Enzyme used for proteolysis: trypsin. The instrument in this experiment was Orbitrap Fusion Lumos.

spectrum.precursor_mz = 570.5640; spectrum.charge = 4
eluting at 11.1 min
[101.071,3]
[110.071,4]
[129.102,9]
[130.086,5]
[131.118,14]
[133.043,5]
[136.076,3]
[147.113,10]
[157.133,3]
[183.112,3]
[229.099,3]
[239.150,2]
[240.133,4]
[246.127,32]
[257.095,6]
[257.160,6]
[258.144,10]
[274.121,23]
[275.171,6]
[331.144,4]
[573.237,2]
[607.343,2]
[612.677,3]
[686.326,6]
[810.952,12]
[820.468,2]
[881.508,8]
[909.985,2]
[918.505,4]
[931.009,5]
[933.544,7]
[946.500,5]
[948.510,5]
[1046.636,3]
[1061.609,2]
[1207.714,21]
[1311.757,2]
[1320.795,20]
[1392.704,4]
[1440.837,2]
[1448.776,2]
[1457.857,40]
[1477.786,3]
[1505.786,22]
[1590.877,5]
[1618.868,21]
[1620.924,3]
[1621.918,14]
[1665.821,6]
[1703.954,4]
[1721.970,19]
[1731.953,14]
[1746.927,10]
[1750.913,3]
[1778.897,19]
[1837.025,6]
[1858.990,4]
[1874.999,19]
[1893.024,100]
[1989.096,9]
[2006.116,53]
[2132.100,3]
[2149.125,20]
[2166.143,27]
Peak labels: {"Imm-Q": 101.071, "Imm-H": 110.071, "y1-H2O": 129.102, "y1-NH3": 130.086, "Imm-C(cam)": 133.043, "Imm-Y": 136.076, "y1": 147.113, "a2": 246.127, "y2-H2O": 257.160, "y2-NH3": 258.144, "b2": 274.121, "y2": 275.171, "C[Carbamidomethyl]LG internal": 331.144, "PGPELI internal": 607.343, "y16+++": 612.677, "y8": 881.508, "y16++": 918.505, "b17++": 946.500, "y11": 1207.714, "y12": 1320.795, "y13-NH3": 1440.837, "y13": 1457.857, "y14": 1620.924, "y15-H2O": 1703.954, "y15": 1721.970, "a16": 1750.913, "b16": 1778.897, "y17": 1893.024, "y18-NH3": 1989.096, "y18": 2006.116, "y19-NH3": 2149.125, "y19": 2166.143}
Possible sequences:
* IC[Carbamidomethyl]LGNTYHLGLRPGPELIQK 0.99
PTMs: carbamidomethylation on C2
Formula: C102H167N29O28S
Calculated monoisotopic mass: 2278.2256 Da
Error: +0.6 ppm
Residues the ladder does not order: G10-R12, P13-E16